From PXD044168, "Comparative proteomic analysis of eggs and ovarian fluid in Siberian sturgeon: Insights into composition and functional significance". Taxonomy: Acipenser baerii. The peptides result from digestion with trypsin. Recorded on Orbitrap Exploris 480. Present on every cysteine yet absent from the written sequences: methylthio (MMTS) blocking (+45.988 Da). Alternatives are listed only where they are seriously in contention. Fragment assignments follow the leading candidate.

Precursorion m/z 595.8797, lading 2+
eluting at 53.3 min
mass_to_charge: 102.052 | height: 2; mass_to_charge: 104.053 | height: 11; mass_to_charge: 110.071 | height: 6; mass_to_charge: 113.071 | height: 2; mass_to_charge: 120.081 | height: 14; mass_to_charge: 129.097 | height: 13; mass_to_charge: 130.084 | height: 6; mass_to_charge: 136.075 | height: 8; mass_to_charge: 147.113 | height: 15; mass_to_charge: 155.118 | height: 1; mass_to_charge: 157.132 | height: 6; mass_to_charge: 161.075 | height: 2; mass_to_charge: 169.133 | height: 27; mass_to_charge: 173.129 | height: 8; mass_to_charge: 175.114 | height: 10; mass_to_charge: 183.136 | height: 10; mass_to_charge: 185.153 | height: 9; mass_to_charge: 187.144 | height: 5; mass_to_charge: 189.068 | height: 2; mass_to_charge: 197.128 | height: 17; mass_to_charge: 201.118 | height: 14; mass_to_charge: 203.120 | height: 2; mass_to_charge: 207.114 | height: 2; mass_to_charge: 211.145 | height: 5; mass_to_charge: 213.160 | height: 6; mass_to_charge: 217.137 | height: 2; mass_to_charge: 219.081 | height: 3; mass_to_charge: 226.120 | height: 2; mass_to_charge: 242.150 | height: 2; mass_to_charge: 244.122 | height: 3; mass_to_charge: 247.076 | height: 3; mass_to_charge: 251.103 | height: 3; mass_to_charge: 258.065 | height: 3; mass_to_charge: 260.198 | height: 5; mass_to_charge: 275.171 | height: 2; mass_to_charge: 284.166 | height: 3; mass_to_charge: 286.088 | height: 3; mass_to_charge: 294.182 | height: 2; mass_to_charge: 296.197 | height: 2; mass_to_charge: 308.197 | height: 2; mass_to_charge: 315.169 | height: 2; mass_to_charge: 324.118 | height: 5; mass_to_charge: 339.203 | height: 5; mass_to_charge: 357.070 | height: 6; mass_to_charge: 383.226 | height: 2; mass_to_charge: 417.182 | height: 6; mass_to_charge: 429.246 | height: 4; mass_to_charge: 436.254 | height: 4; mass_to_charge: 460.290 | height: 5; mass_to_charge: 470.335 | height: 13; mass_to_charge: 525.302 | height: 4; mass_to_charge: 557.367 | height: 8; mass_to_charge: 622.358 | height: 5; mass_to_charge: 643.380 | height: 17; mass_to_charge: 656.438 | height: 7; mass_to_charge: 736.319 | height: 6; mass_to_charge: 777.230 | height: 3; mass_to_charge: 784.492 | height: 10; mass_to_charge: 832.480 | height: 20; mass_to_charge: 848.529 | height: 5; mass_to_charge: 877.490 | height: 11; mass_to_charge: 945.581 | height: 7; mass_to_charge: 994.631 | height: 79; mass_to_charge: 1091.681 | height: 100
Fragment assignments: y1 147.11, y2 260.20, y4 470.34, y5 557.37, y6 656.44, y7 784.49, y9 994.63, y10 1091.68, b2 197.13, b3 294.18, y1-NH3 130.08, a2 169.13, PL internal 211.15, LQ internal 242.15, PPL internal 308.20, QVS internal 315.17, PLQ internal 339.20, PPLQ internal 436.25, PLQVS internal 525.30, PPLQVS internal 622.36
Proposed peptide: VPPLQVSPLIK
Probability: 99%
Theoretical neutral mass: 1189.7434 Da; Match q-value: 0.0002; Residues whose order the peaks leave open: P8-L9